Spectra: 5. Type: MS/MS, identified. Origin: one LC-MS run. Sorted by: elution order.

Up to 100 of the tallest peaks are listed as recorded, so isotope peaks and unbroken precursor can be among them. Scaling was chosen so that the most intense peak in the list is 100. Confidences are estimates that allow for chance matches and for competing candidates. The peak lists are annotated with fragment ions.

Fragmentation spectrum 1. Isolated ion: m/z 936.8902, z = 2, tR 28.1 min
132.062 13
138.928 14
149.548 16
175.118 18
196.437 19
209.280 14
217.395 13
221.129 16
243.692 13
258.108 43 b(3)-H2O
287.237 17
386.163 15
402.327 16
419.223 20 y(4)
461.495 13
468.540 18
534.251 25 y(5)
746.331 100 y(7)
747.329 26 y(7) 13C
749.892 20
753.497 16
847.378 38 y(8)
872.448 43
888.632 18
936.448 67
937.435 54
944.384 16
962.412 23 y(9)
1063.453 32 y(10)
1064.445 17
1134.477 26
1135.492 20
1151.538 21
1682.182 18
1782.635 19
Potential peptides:
- SSTFDNSATDTPDDGNTK: 90%
Chemical formula: C74H113N21O36
Monoisotopic mass: 1871.7657 Da
Intensity explained: 35%
Bond coverage: 6 of 17
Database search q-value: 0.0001

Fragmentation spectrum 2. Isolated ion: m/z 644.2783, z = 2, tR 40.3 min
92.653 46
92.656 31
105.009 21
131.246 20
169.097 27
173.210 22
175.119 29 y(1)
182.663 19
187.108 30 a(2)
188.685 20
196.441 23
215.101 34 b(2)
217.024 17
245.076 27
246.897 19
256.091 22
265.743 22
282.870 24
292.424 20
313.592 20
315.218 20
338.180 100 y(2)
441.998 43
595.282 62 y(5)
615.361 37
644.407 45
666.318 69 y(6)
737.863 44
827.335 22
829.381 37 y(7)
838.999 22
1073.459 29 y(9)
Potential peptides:
- VDEDYAAADYR: 99%
Chemical formula: C55H78N14O22
Monoisotopic mass: 1286.5415 Da
Intensity explained: 38%
Bond coverage: 6 of 10
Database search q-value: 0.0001

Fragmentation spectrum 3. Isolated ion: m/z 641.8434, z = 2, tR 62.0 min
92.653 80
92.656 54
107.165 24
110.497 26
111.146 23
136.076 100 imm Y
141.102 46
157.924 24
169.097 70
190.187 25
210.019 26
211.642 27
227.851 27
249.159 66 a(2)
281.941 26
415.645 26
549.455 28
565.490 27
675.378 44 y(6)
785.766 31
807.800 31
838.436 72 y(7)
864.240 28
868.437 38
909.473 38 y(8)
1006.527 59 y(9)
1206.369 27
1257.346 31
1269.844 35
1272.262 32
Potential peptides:
- IYPAYSNSVLR: 90%
Chemical formula: C59H91N15O17
Monoisotopic mass: 1281.6717 Da
Intensity explained: 32%
Bond coverage: 4 of 10
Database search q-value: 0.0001

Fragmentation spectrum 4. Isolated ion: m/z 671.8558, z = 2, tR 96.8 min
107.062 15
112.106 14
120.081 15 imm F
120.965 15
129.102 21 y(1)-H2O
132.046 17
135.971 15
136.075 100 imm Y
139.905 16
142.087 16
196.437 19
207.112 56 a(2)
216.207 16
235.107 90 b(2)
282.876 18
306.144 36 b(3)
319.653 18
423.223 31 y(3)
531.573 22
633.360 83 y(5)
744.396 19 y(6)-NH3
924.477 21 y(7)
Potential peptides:
- YAALYQPLFEK: 99%
Chemical formula: C66H95N13O17
Monoisotopic mass: 1341.6969 Da
Intensity explained: 70%
Bond coverage: 5 of 10
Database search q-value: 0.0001

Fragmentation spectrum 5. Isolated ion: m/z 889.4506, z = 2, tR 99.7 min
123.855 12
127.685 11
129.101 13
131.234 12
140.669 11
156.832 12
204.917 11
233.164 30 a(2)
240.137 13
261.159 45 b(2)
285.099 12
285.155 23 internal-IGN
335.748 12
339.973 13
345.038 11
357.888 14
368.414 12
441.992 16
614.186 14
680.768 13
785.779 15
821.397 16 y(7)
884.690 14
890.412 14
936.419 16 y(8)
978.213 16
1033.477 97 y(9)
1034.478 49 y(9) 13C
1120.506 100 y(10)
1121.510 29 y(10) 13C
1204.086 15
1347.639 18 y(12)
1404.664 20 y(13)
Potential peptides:
- IFIGNLSPDTTSDELR: 90%
Chemical formula: C77H124N20O28
Monoisotopic mass: 1776.8894 Da
Intensity explained: 61%
Bond coverage: 7 of 15
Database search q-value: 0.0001

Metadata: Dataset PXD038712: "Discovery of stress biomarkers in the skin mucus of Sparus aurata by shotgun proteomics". The biological source of the sample is Sparus aurata. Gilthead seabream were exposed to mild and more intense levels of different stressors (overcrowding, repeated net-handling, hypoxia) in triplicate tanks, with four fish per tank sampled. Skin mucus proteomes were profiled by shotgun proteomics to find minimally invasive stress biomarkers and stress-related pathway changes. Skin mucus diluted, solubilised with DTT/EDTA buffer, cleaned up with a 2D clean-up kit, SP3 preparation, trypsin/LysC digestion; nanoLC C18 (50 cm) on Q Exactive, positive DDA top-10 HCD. Conditions of this sample: material: skin mucus; treatment: hypoxia. The enzyme used for digestion was trypsin. Note that the instrument was Q Exactive.